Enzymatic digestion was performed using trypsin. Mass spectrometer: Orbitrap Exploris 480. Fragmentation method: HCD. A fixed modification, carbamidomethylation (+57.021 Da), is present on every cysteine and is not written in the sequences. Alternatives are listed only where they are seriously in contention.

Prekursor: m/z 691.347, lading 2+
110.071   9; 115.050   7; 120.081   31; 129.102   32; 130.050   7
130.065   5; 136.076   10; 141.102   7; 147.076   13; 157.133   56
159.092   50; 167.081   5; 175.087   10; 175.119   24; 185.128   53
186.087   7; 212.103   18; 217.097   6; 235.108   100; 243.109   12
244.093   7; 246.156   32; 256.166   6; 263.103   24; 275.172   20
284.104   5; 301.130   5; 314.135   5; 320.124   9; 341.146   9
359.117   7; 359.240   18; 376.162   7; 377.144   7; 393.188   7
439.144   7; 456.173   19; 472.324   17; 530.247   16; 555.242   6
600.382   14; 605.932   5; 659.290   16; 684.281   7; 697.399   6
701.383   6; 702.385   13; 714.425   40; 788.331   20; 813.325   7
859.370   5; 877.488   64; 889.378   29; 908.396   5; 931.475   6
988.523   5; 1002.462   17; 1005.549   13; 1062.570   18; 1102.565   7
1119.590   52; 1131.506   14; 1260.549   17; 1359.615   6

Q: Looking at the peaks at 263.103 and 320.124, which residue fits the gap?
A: The separation is 57.021, consistent with glycine (G) at residue mass 57.021.

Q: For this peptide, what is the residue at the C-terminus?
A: The residue is arginine (R).

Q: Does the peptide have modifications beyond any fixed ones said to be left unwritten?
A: None to report.

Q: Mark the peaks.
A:
115.050	int. GG
120.081	imm(F)
136.076	imm(Y)
157.133	int. IA-CO
175.119	y1
185.128	int. IA
186.087	int. GQ
235.108	a2
243.109	int. NQ
246.156	y2
263.103	b2
320.124	b3
359.240	y3
377.144	b4
472.324	y4
600.382	y5
697.399	y6-NH3
714.425	y6
877.488	y7
988.523	y8-NH3
1005.549	y8
1062.570	y9
1102.565	y10-NH3
1119.590	y10

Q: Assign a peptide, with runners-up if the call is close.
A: DFGGQYNQLIAR (prob. 99%)